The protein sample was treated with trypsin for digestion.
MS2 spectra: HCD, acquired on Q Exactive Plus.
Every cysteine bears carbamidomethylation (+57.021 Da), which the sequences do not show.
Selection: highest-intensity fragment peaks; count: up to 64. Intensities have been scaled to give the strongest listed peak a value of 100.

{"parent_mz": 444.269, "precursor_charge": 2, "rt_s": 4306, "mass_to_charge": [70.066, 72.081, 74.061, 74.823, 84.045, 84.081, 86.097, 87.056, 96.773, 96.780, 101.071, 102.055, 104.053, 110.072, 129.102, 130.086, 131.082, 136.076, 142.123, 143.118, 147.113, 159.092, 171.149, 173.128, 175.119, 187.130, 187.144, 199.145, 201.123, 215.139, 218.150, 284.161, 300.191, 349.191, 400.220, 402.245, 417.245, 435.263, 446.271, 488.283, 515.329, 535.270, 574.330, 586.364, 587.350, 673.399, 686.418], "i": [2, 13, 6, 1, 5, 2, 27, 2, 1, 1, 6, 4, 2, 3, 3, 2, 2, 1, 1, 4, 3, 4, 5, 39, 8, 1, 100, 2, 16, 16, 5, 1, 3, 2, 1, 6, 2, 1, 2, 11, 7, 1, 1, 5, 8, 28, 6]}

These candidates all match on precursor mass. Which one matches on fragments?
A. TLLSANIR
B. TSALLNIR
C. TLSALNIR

Final answer: C, TLSALNIR. b and y ions that find a matching peak: 4 for A, 3 for B and 6 for C.

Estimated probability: 99%
Fragment annotation: a2 = 187.144 | y6 = 673.399 | immonium L/I = 86.097 | b2 = 215.139 | y1 = 175.119 | y4 = 515.329 | y3 = 402.245 | a1 = 74.061 | y5 = 586.364 | immonium N = 87.056 | b3-H2O = 284.161 | precursor-H2O(2+) = 435.263
Probable co-eluting peptide: SIVVAIER (2+, m/z 443.77): b2 = 201.123 | b3 = 300.191 | y3 = 417.245 | y4 = 488.283 | y5 = 587.350 | y6 = 686.418